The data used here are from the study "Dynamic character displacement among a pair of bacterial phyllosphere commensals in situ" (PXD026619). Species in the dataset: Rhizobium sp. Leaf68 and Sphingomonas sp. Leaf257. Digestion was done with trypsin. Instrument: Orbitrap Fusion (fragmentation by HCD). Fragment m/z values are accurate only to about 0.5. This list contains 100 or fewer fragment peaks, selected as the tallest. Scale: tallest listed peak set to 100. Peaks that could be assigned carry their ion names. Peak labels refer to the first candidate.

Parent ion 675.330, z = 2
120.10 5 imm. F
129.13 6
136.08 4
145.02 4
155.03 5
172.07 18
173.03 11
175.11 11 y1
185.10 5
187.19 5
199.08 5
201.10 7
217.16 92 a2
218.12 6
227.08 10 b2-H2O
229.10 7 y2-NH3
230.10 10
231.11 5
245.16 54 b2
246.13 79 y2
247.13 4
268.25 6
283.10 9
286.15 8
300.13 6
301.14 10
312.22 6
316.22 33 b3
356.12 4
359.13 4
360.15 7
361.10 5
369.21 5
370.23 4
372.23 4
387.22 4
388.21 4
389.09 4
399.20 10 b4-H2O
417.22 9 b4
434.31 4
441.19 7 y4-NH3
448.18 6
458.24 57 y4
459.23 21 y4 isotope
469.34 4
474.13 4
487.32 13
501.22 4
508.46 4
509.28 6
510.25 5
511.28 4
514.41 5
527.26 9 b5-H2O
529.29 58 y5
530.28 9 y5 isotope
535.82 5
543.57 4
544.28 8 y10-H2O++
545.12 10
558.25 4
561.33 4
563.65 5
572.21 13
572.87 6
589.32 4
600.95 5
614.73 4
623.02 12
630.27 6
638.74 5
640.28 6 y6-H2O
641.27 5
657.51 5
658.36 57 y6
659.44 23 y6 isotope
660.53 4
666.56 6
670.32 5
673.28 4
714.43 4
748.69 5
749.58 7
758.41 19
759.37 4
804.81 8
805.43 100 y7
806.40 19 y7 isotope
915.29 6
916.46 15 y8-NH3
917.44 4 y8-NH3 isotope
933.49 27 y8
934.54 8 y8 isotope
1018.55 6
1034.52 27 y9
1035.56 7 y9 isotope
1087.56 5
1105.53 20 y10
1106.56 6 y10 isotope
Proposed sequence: MLATQFEAPDAR
Est. probability: 99%
Theoretical neutral mass: 1348.6445 Da
Bond coverage: 9 of 11
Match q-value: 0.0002
Measured neutral mass: 1348.645 Da